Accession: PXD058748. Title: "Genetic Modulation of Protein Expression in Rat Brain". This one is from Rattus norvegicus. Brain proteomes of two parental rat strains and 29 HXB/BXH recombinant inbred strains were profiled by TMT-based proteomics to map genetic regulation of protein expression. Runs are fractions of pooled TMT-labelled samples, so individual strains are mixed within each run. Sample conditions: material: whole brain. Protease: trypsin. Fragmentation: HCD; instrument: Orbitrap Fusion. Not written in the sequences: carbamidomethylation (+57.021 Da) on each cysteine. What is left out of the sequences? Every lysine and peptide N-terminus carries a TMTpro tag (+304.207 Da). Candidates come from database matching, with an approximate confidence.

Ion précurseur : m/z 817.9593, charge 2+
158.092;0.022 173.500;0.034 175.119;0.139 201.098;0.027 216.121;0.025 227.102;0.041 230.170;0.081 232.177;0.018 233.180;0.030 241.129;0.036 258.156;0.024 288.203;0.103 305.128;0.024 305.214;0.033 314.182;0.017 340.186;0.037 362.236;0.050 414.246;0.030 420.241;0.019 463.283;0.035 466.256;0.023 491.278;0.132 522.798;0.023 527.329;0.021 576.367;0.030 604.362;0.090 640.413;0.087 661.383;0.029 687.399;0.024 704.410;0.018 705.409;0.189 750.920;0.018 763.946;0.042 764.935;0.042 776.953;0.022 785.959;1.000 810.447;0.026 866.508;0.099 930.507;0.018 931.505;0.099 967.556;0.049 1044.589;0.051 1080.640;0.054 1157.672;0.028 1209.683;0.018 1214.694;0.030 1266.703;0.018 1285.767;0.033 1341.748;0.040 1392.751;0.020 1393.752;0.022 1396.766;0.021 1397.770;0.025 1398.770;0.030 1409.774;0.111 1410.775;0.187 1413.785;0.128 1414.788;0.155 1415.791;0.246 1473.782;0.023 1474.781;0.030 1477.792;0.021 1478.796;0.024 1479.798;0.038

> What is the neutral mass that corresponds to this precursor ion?
1633.904 Da, from (m/z − 1.00728) × 2.

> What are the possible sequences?
GEITPELLGVM(ox)R
Estimated probability: 0.99

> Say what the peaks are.
175.119: y1 +R | 704.410: y6 | 930.507: y8 +PE | 362.236: b1 +G | 491.278: b2 +E | 604.362: b3 +I | 705.409: b4 +T | 931.505: b6 +PE | 1044.589: b7 +L | 1157.672: b8 +L | 1214.694: b9 +G | 158.092: y1-NH3 | 258.156: y2-CH4SO | 305.128: y2-NH3 | 414.246: y4-CH4SO | 527.329: y5-CH4SO | 640.413: y6-CH4SO | 866.508: y8-CH4SO | 967.556: y9-CH4SO | 1080.640: y10-CH4SO | 1209.683: y11-CH4SO | 687.399: b4-H2O | 463.283: a2 | 576.367: a3 | 785.959: precursor-CH4SO^2 | 340.186: PEL internal | 305.214: tag ion